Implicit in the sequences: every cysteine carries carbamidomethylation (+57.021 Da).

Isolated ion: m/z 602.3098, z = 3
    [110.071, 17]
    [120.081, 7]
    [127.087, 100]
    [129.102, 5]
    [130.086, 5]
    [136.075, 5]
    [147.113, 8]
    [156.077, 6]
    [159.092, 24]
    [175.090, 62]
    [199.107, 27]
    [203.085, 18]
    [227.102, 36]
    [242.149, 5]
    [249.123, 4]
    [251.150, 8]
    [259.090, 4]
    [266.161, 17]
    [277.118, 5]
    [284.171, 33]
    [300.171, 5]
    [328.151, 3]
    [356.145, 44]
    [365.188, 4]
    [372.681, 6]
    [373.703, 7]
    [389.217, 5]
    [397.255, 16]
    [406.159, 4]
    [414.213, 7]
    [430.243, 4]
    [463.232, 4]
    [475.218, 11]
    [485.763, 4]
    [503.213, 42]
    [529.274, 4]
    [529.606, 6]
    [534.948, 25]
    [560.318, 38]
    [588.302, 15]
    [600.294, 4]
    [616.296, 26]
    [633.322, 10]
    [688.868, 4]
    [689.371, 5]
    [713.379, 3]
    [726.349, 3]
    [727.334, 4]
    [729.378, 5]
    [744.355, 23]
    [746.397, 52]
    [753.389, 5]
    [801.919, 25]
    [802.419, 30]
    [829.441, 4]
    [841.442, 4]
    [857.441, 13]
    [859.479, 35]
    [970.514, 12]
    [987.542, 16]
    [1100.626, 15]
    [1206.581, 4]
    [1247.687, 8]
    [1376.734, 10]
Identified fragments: 147.113 = y(1), 284.171 = y(2), 397.255 = y(3), 560.318 = y(4), 746.397 = y(5), 373.703 = y(5)²⁺, 859.479 = y(6), 430.243 = y(6)²⁺, 987.542 = y(7), 1100.626 = y(8), 1247.687 = y(9), 1376.734 = y(10), 688.868 = y(10)²⁺, 753.389 = y(11)²⁺, 801.919 = y(12)²⁺, 534.948 = y(12)³⁺, 203.085 = b(2), 129.102 = y(1)-H2O, 130.086 = y(1)-NH3, 266.161 = y(2)-H2O, 729.378 = y(5)-NH3, 365.188 = y(5)-NH3²⁺, 970.514 = y(7)-NH3, 485.763 = y(7)-NH3²⁺, 175.090 = a(2), 199.107 = internal-PE-CO, 227.102 = internal-PE, 242.149 = internal-LQ, 249.123 = internal-EF-CO, 251.150 = internal-LH, 259.090 = internal-EE, 277.118 = internal-EF, 300.171 = internal-LW, 356.145 = internal-PEE, 389.217 = internal-FLQ, 406.159 = internal-EEF, 414.213 = internal-YLH, 463.232 = internal-LWY, 503.213 = internal-PEEF, 600.294 = internal-WYLH, 616.296 = internal-PEEFL, 744.355 = internal-PEEFLQ, 110.071 = imm(H), 120.081 = imm(F), 136.075 = imm(Y), 159.092 = imm(W), 689.371 = y(10)²⁺+i, 802.419 = y(12)²⁺+i
Candidate: AMPEEFLQLWYLHK
Posterior probability: 99%
PTMs: none | Molecular formula: C87H125N19O21S | Theoretical neutral mass: 1803.9018 Da | Error: +3.2 ppm | Precursor neutral mass: 1803.908 Da | Order taken from the database: A1-M2

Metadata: Species sampled: Homo sapiens. MS/MS fragmentation: HCD.